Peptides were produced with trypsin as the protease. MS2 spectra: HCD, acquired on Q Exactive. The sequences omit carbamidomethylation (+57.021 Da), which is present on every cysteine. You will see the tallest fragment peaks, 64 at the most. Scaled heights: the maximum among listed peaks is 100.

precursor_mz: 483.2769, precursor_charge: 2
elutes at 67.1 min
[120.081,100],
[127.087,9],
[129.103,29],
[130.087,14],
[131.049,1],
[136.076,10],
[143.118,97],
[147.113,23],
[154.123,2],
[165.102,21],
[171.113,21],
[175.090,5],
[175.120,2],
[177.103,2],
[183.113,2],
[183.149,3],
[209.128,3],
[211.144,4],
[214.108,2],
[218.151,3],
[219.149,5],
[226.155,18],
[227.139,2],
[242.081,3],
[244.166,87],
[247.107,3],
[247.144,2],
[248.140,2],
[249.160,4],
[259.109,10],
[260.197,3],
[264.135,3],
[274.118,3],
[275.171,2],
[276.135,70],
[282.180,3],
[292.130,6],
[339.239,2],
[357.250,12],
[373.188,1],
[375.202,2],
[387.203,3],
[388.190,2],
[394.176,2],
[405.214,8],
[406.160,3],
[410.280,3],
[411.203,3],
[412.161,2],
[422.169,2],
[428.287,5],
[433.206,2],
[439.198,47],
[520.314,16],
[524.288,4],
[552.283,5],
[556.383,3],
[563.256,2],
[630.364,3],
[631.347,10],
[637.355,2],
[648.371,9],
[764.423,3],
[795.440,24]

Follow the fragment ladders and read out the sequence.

Precursor m/z 483.2769 at 2+ works out to 964.539 Da neutral mass.

y series, read from the C-terminus, starting from water plus a proton (19.018):
y1 147.113: +128.095 = K
y2 244.166: +97.053 = P
y3 357.250: +113.084 = L/I
y4 520.314: +163.064 = Y
y5 648.371: +128.057 = Q
y6 795.440: +147.069 = F
What remains between the final y ion and the whole peptide (MH+)? 170.11 = a gap consistent with A + V, or G + L/I

From these steps alone: [170.11]FQYLPK. Read L as L or I.

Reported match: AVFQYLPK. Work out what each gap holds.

170.11 = AV (calculated 170.106)
Calculated mass 964.538 Da; observed 964.539 Da.

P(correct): 0.99
What each peak is:
147.113 y1
244.166 y2
357.250 y3
520.314 y4
648.371 y5
795.440 y6
171.113 b2
129.103 y1-H2O
130.087 y1-NH3
226.155 y2-H2O
227.139 y2-NH3
339.239 y3-H2O
631.347 y5-NH3
143.118 a2
183.149 internal LP-CO
211.144 internal LP
219.149 internal VF-CO
247.144 internal VF
248.140 internal FQ-CO
264.135 internal QY-CO
276.135 internal FQ
292.130 internal QY
375.202 internal VFQ
405.214 internal QYL
439.198 internal FQY
552.283 internal FQYL
120.081 immonium F
136.076 immonium Y